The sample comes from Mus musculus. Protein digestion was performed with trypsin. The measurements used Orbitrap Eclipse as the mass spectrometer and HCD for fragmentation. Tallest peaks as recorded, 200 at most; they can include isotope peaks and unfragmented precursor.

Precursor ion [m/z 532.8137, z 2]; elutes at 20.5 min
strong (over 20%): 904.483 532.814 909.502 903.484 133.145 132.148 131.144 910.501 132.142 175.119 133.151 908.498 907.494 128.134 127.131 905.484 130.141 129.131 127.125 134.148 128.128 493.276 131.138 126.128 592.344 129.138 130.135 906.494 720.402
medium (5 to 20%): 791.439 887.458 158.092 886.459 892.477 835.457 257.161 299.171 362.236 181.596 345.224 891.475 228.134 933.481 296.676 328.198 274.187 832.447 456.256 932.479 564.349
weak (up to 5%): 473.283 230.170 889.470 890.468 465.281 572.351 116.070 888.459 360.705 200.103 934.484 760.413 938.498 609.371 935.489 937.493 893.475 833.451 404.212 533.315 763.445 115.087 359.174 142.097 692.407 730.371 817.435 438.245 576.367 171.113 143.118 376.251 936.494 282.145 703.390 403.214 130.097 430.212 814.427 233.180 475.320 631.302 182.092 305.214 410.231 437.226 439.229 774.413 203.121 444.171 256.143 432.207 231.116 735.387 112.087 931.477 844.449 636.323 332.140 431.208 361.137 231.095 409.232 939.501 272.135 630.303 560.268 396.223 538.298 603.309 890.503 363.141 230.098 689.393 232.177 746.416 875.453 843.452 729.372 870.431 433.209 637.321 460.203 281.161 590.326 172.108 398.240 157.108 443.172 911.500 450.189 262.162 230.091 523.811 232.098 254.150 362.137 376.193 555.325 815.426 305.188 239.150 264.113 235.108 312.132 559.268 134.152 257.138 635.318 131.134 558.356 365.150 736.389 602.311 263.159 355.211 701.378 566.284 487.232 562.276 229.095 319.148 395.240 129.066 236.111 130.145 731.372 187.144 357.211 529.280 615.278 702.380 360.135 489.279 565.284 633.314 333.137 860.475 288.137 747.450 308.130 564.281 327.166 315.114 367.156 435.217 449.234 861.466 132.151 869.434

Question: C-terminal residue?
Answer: R, arginine.

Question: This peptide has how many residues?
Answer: Number of residues: 7.

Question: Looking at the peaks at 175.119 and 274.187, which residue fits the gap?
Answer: Gap of 99.068 observed, consistent with residue mass 99.068 for valine (V).

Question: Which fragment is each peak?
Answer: 175.119 = y_1, 274.187 = y_2, 345.224 = y_3, 473.283 = y_4, 572.351 = y_5, 703.390 = y_6, 362.236 = b_1, 493.276 = b_2, 592.344 = b_3, 720.402 = b_4, 791.439 = b_5, 890.503 = b_6, 157.108 = y_1-18, 158.092 = y_1-17, 257.161 = y_2-17, 328.198 = y_3-17, 456.256 = y_4-17, 555.325 = y_5-17, 774.413 = b_5-17, 465.281 = a_2, 564.349 = a_3, 692.407 = a_4, 763.445 = a_5, 523.811 = precursor-18^2, 532.814 = precursor^2, 299.171 = VQA internal, 359.174 = MVQ internal, 398.240 = VQAV internal, 430.212 = MVQA internal, 112.087 = imm(R-17), 305.214 = cleaved tag, 126.128 = reporter, 127.125 = reporter, 127.131 = reporter, 128.128 = reporter, 128.134 = reporter, 129.131 = reporter, 129.138 = reporter, 130.135 = reporter, 130.141 = reporter, 130.145 = reporter, 131.134 = reporter, 131.138 = reporter, 131.144 = reporter, 132.142 = reporter, 132.148 = reporter, 132.151 = reporter, 133.145 = reporter, 133.151 = reporter, 134.148 = reporter, 134.152 = reporter, 533.315 = precursor^2 iso1

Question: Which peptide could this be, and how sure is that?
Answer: (+304.21)-GMVQAVR (99%)

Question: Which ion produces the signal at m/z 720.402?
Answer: The peak at m/z 720.402 is assigned to b_4, which represents the first 4 residues (GMVQ), charge 1+.